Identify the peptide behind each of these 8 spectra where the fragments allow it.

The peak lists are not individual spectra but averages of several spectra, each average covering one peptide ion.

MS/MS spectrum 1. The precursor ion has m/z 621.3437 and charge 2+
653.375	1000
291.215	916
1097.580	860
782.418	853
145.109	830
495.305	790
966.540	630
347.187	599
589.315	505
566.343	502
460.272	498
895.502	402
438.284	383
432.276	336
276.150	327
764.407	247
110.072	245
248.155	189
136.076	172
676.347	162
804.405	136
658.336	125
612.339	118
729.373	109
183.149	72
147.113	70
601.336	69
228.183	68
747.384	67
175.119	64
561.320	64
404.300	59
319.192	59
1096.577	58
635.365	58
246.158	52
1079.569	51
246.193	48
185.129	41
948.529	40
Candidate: (+144.10)-MAIESAGFK(+144.10) (99%)
Formula: C50[13C]6H92N12[15N]2O15S; Matched intensity: 84%; Residues whose order the peaks leave open: none
Ion assignments: whole tag = 145.11 | int AI = 185.13 | a1 = 248.16 | b1 = 276.15 | y1 = 291.22 | a2 = 319.19 | b2 = 347.19 | a3 = 432.28 | y2 = 438.28 | b3 = 460.27 | y3 = 495.31 | a4 = 561.32 | y4 = 566.34 | b4 = 589.32 | precursor-H2O^2 = 612.34 | y5-H2O = 635.37 | y5 = 653.38 | b5-H2O = 658.34 | b5 = 676.35 | b6-H2O = 729.37 | b6 = 747.38 | y6-H2O = 764.41 | y6 = 782.42 | b7 = 804.41 | y7 = 895.50 | y8-H2O = 948.53 | y8 = 966.54

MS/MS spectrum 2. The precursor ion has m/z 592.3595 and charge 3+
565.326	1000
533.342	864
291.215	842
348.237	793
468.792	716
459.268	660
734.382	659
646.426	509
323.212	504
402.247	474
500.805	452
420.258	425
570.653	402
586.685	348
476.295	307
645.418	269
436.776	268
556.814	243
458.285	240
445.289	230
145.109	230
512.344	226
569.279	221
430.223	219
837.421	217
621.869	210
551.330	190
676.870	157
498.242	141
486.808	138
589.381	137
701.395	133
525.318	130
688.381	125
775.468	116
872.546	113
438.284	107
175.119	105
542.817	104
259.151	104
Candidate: (+144.10)-IK(+144.10)DINQEIIEK(+144.10) (99%)
Formula: C71[13C]9H139N18[15N]3O23; Matched intensity: 52%; Residues whose order the peaks leave open: I1-D3, I4-N5
Ion assignments: whole tag = 145.11 | y1 = 291.22 | b3^2 = 323.21 | y2-H2O = 402.25 | y2 = 420.26 | b5^2 = 436.78 | b6^2 = 500.81 | y3 = 533.34 | b7-NH3^2 = 556.81 | b7^2 = 565.33 | precursor-NH3^3 = 586.69 | b8^2 = 621.87 | b3 = 645.42 | y4 = 646.43 | y5 = 775.47 | b5 = 872.55

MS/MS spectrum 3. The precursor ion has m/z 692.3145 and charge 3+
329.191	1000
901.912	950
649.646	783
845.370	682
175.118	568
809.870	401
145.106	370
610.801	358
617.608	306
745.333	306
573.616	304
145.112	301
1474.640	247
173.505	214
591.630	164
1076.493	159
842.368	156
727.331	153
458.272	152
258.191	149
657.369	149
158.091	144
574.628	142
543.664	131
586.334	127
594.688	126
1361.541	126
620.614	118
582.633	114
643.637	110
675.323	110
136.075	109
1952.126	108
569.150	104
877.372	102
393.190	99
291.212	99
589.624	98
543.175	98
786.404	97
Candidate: (+144.10)-LAEQAERYDEM(+15.99)ADAM(+15.99)R (99%)
Formula: C81[13C]3H135N24[15N]O32S2; Matched intensity: 35%; Residues whose order the peaks leave open: A2-E3, R7-D9, M11-D13
Ion assignments: imm Y = 136.08 | whole tag = 145.11 | y1-NH3 = 158.09 | y1 = 175.12 | b1 = 258.19 | y3-CH4SO = 329.19 | y3 = 393.19 | b3 = 458.27 | b4 = 586.33 | b9^2 = 610.80 | b5 = 657.37 | b10^2 = 675.32 | b6 = 786.40 | b14^2 = 877.37

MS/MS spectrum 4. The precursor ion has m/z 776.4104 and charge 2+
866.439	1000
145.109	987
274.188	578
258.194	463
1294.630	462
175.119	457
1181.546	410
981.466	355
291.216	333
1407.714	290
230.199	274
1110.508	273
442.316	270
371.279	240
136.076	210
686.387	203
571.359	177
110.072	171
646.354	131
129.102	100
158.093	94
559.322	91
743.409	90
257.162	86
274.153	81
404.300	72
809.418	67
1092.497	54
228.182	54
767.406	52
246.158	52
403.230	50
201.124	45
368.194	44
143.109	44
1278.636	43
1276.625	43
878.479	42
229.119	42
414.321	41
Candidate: (+144.10)-ILAEDGYSGVEVR (99%)
Formula: C65[13C]3H110N17[15N]O23; Matched intensity: 85%; Residues whose order the peaks leave open: G9-V10
Ion assignments: imm Y = 136.08 | whole tag = 145.11 | y1-NH3 = 158.09 | y1 = 175.12 | int VE-CO = 201.12 | int VE = 229.12 | a1 = 230.20 | y2-NH3 = 257.16 | b1 = 258.19 | y2 = 274.19 | b2 = 371.28 | y3 = 403.23 | a3 = 414.32 | b3 = 442.32 | y5 = 559.32 | b4 = 571.36 | y6 = 646.35 | b5 = 686.39 | b6 = 743.41 | precursor-H2O^2 = 767.41 | y7 = 809.42 | y8 = 866.44 | y9 = 981.47 | y10-H2O = 1092.50 | y10 = 1110.51 | y11 = 1181.55 | y12-H2O = 1276.63 | b11 = 1278.64 | y12 = 1294.63

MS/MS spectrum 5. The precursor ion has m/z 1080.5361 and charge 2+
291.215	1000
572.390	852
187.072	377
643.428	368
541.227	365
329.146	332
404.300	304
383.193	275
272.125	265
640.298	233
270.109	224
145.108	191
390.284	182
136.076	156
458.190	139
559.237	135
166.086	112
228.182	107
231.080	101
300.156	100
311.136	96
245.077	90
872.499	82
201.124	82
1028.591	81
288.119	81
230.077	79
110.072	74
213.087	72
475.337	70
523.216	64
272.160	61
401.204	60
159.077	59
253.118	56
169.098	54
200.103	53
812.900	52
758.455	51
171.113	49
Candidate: (+144.10)-GYLVAMT(+79.97)GDGVNDAPALK(+144.10) (55%) or (+144.10)-GY(+79.97)LVAMTGDGVNDAPALK(+144.10) (35%)
The site of the modification is ambiguous.
Ion assignments (first sequence): imm Y = 136.08 | whole tag = 145.11 | int DA-CO = 159.08 | int AP = 169.10 | int VA = 171.11 | int DA = 187.07 | int ND = 230.08 | int DGV = 272.13 | y1 = 291.22 | int VND = 329.15 | y2 = 404.30 | y3 = 475.34 | y4 = 572.39 | y5 = 643.43 | y6 = 758.46 | y7 = 872.50 | y9 = 1028.59

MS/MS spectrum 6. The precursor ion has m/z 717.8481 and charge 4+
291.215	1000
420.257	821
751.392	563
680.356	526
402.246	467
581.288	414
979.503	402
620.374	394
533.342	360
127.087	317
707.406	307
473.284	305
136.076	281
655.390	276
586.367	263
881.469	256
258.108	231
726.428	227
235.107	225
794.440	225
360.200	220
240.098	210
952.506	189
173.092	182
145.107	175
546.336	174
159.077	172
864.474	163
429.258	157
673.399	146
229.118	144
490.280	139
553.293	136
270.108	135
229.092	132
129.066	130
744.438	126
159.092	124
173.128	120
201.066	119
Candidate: (+144.10)-LC(+57.02)YVALDFEQEMAMAASSSSLEK(+144.10) (99%)
Formula: C118[13C]6H198N28[15N]2O41S3; Matched intensity: 68%; Residues whose order the peaks leave open: L1-Y3, F8-A15
Ion assignments: imm Y = 136.08 | whole tag = 145.11 | int AS = 159.08 | int LD = 229.12 | int EQ-H2O = 240.10 | int EQ = 258.11 | y1 = 291.22 | y2-H2O = 402.25 | y2 = 420.26 | y3 = 533.34 | a3 = 553.29 | b3 = 581.29 | y4 = 620.37 | b4 = 680.36 | y5 = 707.41 | b5 = 751.39 | y6 = 794.44 | b6 = 864.47 | y7 = 881.47 | y8 = 952.51 | b7 = 979.50

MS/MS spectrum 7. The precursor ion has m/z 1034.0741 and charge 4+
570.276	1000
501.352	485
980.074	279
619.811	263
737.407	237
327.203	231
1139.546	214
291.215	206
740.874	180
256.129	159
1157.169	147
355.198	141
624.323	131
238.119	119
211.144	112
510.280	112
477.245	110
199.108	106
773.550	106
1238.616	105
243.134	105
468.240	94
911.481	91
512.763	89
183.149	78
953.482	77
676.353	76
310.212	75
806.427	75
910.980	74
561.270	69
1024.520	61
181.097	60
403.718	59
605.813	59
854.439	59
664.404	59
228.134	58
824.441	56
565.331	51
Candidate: (+144.10)-HLDNLSEADVLELNIPTGVPLVYELDENLK(+144.10)PIK(+144.10) (99%)
Formula: C179[13C]9H306N43[15N]3O57; Matched intensity: 94%; Residues whose order the peaks leave open: H1-D3, L13-N14, P16-V19, P20-L29, P31-I32
Ion assignments: int PT-H2O = 181.10 | int IP-CO = 183.15 | int PT = 199.11 | int IP = 211.14 | int NL = 228.13 | int PTG-H2O = 238.12 | int LE = 243.13 | int PTG = 256.13 | y1 = 291.22 | int VPL = 310.21 | int PTGV = 355.20 | b6-H2O^2 = 403.72 | b7-H2O^2 = 468.24 | b7^2 = 477.25 | y3 = 501.35 | b3 = 510.28 | b8^2 = 512.76 | b9-H2O^2 = 561.27 | int PTGVPL = 565.33 | b9^2 = 570.28 | b10^2 = 619.81 | b4 = 624.32 | b11^2 = 676.35 | b5 = 737.41 | b12^2 = 740.87 | y4 = 773.55 | b6-H2O = 806.43 | b6 = 824.44 | b14^2 = 854.44 | b15^2 = 910.98 | b15^2 isotope = 911.48 | b7 = 953.48 | y14^2 = 980.07 | b8 = 1024.52 | b9 = 1139.55 | y18^2 = 1157.17 | b10 = 1238.62

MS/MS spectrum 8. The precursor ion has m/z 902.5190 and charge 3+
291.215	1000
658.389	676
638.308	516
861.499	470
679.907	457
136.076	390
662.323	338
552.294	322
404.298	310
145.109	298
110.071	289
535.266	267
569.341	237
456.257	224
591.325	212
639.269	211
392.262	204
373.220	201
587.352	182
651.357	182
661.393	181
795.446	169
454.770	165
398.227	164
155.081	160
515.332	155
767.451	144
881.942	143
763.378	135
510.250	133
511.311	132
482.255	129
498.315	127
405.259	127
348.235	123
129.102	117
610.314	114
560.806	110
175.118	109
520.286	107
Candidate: (+144.10)-LDTLAHLLYYPQK(+144.10)PLVC(+57.02)TK(+144.10) (99%)
Formula: C118[13C]9H205N28[15N]3O31S; Matched intensity: 65%; Residues whose order the peaks leave open: L1-D2, T3-L4, P11-K13, P14-L15
Ion assignments: imm H = 110.07 | imm Y = 136.08 | whole tag = 145.11 | y1 = 291.22 | b2 = 373.22 | y2 = 392.26 | b6^2 = 398.23 | b7^2 = 454.77 | b3-H2O = 456.26 | int PQK(+144.10) = 498.32 | b8^2 = 511.31 | y3-NH3 = 535.27 | y3 = 552.29 | b4-H2O = 569.34 | b4 = 587.35 | y4 = 651.36 | b5 = 658.39 | y9^2 = 679.91 | a6 = 767.45 | b6 = 795.45 | y6 = 861.50

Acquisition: Derived from Plasmodium falciparum. Fragmentation mode: HCD.